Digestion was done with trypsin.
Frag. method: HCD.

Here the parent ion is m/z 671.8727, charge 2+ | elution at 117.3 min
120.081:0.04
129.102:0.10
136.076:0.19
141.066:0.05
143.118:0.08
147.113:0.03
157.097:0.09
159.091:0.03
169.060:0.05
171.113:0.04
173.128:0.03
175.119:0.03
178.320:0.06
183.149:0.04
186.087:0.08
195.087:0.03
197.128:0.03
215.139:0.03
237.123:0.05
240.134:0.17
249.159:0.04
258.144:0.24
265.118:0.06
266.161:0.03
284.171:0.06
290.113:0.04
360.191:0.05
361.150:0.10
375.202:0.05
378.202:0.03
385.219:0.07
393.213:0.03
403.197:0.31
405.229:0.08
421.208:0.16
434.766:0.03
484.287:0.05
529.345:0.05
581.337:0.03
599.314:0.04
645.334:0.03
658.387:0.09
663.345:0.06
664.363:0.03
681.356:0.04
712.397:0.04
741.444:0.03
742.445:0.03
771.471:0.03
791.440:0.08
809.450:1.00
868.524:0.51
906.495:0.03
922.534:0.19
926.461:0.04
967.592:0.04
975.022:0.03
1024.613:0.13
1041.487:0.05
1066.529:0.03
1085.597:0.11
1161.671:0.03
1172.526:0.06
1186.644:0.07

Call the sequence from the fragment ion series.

Precursor record: m/z 671.8727 | charge 2+ | neutral mass 1341.731 Da.

The y-ion series, read from the C-terminus, with a start of 19.018 (water plus a proton):
y1 147.113: +128.095 = K
y2 284.171: +137.058 = H
y3 385.219: +101.048 = T
y4 484.287: +99.068 = V
y5 599.314: +115.027 = D
y6 712.397: +113.083 = L/I
y7 809.450: +97.053 = P
y8 922.534: +113.084 = L/I
y9 1085.597: +163.063 = Y
y10 1186.644: +101.047 = T
From the last y ion to the whole peptide (MH+): 156.09 = maybe R, or G + V; order not shown

Start at 1.007 (a proton) and follow the b series from the N-terminus:
b? 157.097: +156.090 = maybe R, or G + V; order not shown
b? 258.144: +101.047 = T
b? 421.208: +163.064 = Y

Partial sequence: [156.090]TYLPLDVTHK. Leu and Ile weigh the same, so both are written L.

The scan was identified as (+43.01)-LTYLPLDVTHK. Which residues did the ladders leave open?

- (+43.01)-L: calculated 156.090, observed 156.090
The whole peptide comes to 1341.729 Da, against 1341.731 measured.

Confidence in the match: good
Interpreted peaks:
a1 129.102
immonium Y 136.076
y1 147.113
b1 157.097
internal TY-CO 237.123
b2-H2O 240.134
b2 258.144
internal TY 265.118
y2-H2O 266.161
y2 284.171
internal TYL-H2O 360.191
internal TYL 378.202
y3 385.219
a3 393.213
b3-H2O 403.197
y7++ 405.229
b3 421.208
y4 484.287
y5 599.314
internal PLDVTH 663.345
y6 712.397
y7-H2O 791.440
y7 809.450
y8 922.534
y9 1085.597
y10 1186.644